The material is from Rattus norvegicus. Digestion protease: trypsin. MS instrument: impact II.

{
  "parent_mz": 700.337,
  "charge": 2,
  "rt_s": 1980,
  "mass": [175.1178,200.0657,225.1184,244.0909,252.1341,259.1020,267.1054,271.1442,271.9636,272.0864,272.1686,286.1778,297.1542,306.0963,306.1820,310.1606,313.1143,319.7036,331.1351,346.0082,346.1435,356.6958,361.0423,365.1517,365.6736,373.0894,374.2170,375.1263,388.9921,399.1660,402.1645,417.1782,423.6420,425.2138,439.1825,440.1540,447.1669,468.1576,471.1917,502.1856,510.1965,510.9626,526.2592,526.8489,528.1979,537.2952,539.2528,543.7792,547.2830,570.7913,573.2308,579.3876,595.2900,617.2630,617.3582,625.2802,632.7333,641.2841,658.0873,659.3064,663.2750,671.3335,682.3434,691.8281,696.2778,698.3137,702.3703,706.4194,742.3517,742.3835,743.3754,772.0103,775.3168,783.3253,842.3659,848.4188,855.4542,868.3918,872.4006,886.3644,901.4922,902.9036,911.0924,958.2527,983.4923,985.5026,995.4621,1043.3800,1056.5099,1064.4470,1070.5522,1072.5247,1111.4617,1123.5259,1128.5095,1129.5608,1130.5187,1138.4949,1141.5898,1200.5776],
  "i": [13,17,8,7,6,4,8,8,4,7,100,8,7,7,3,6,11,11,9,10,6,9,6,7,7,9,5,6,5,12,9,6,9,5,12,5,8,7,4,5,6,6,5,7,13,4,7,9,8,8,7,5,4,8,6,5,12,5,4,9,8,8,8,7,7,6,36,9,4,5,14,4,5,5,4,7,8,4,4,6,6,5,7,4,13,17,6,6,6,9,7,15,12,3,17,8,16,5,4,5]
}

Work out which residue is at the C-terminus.
Arginine, R.

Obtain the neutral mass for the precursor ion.
With 1.00728 as the proton mass, (m/z − 1.00728) × 2 = 1398.659 Da.

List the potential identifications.
GSNASQLAHFDPR
Confidence: confident, 99%

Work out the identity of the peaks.
* 175.12 = y1
* 259.10 = b3
* 272.17 = y2
* 313.11 = b4-NH3
* 399.17 = b5-H2O
* 417.18 = b5
* 528.20 = b6-NH3
* 641.28 = b7-NH3
* 671.33 = y5
* 691.83 = parent-NH3^2
* 742.35 = y6
* 855.45 = y7
* 983.49 = y8
* 995.46 = b10-H2O
* 1070.55 = y9
* 1111.46 = b11-NH3
* 1128.51 = b11
* 1141.59 = y10

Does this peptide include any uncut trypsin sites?
Missed sites: 0.

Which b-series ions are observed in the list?
b3, b5 and b11.

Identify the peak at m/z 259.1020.
That's b3 at m/z 259.1020, in other words the first 3 residues (GSN), charge 1+.